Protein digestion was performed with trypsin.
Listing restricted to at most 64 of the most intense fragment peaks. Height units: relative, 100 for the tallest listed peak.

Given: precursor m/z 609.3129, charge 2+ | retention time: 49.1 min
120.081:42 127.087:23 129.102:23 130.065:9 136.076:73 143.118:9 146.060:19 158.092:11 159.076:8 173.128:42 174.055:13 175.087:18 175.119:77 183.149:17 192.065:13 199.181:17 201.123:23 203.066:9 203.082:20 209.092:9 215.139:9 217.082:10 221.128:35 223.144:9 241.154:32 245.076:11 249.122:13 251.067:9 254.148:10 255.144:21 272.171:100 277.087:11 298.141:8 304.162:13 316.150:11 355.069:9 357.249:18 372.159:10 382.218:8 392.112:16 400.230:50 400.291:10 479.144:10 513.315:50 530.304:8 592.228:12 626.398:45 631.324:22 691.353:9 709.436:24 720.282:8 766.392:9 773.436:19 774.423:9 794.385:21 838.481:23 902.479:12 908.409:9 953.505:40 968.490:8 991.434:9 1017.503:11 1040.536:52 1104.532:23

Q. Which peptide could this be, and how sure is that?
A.
  ISDEM(+15.99)LLQPR	0.99

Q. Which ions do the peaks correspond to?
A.
272.171	y2
175.119	y1
1040.536	y9-CH4SO
513.315	y4
400.230	y3
626.398	y5
173.128	a2
953.505	y8-CH4SO
709.436	y6-CH4SO
1104.532	y9
838.481	y7-CH4SO
201.123	b2
255.144	y2-NH3
773.436	y6
392.112	int(DEM(+15.99))
592.228	b5
902.479	y7
316.150	b3
158.092	y1-NH3
1017.503	y8
479.144	int(SDEM(+15.99))
382.218	y3-H2O
298.141	b3-H2O

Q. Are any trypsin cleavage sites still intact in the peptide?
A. Missed cleavages: none.

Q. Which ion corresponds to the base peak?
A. The annotation at m/z 272.171 is y2, which stands for the last 2 residues (PR), charge 1+.